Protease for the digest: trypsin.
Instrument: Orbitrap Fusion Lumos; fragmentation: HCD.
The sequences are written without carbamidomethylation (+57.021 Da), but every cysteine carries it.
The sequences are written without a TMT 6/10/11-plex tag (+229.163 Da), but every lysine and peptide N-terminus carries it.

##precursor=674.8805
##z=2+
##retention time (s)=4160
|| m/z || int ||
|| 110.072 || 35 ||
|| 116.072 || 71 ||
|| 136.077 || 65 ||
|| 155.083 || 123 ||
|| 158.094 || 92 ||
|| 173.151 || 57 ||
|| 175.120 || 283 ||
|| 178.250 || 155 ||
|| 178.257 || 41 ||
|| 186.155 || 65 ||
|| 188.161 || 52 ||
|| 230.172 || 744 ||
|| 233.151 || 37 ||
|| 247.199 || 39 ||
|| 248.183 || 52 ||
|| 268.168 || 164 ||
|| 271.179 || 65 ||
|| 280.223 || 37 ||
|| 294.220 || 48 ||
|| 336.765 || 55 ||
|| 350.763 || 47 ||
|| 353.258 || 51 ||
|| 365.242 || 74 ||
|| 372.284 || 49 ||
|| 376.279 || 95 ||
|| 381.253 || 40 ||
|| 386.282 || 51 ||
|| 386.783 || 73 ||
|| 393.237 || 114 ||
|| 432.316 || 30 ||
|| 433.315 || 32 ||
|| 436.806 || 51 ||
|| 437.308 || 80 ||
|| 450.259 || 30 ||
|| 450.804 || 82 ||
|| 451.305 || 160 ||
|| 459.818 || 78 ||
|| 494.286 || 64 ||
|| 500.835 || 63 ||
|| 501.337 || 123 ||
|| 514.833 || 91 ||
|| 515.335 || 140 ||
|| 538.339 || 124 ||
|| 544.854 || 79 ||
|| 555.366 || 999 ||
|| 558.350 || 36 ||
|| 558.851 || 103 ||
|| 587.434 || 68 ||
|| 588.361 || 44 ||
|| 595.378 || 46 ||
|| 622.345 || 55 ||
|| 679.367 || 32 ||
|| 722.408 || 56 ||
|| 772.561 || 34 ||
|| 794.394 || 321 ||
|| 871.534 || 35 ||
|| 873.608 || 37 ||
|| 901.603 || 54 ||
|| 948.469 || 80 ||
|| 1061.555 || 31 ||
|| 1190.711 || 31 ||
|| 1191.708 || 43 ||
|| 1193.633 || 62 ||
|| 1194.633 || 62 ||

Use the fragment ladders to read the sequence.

Neutral precursor mass: 1347.746 Da, from m/z 674.8805 at charge 2+.

b ladder, starting at 1.007 for a proton, read from the N-terminus:
b1 393.237: +392.230 = Y with the terminal +229.16
b2 494.286: +101.049 = T
b3 622.345: +128.059 = Q
b4 679.367: +57.022 = G
b5 794.394: +115.027 = D
b7 948.469: +154.075 = tentatively G + P, order unknown
b8 1061.555: +113.086 = L/I
From the final b ion to the whole peptide (MH+ minus water): 269.19 = tentatively L/I + R, order unknown

These singly charged ions give only part of the sequence: YTQGD[154.075]L[269.19]. Mass does not tell L from I, so L stands for either.

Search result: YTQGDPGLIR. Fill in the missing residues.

- PG: calculated 154.074, observed 154.075
- IR: calculated 269.185, observed 269.19
Its calculated mass is 1347.735 Da, and the precursor gives 1347.746.

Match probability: 99%
What each peak is: 175.120 = y1, 555.366 = y5, 393.237 = b1, 494.286 = b2, 622.345 = b3, 679.367 = b4, 794.394 = b5, 948.469 = b7, 1061.555 = b8, 158.094 = y1-NH3, 271.179 = y2-NH3, 538.339 = y5-NH3, 365.242 = a1, 268.168 = int. PGL, 381.253 = int. PGLI, 136.077 = Imm-Y, 230.172 = intact tag